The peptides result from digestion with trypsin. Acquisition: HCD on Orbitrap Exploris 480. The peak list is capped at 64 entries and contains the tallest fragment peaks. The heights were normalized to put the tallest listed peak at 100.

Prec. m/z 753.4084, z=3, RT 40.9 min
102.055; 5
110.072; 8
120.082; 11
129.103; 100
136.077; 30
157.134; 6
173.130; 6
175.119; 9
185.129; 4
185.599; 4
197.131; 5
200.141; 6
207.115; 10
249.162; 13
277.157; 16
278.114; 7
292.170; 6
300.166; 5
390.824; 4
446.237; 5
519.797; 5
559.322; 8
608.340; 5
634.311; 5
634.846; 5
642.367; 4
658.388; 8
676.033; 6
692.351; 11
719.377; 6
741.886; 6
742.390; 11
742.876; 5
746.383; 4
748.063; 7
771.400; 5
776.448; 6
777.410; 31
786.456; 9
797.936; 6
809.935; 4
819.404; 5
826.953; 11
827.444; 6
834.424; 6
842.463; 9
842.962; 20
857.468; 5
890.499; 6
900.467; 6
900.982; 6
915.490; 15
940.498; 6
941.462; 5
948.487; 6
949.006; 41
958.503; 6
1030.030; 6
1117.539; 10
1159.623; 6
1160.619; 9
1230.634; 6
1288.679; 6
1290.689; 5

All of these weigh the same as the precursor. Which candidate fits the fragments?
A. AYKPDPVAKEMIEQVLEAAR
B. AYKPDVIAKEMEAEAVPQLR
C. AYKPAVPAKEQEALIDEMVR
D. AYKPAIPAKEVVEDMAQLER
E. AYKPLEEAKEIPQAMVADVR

Candidate A. The counts of b and y ions that match are 12 for A, 3 for B, 2 for C, 2 for D and 3 for E.

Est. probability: 99%
Identified fragments:
immonium E	102.055
immonium Y	136.077
y1	175.119
a2	207.115
y3-NH3	300.166
y4	446.237
y5	559.322
int(PDPVAK)	608.340
y6	658.388
b7	771.400
y7	786.456
y15++	842.463
y8	915.490
y17++	948.487
y10	1159.623
b11	1230.634
y11	1288.679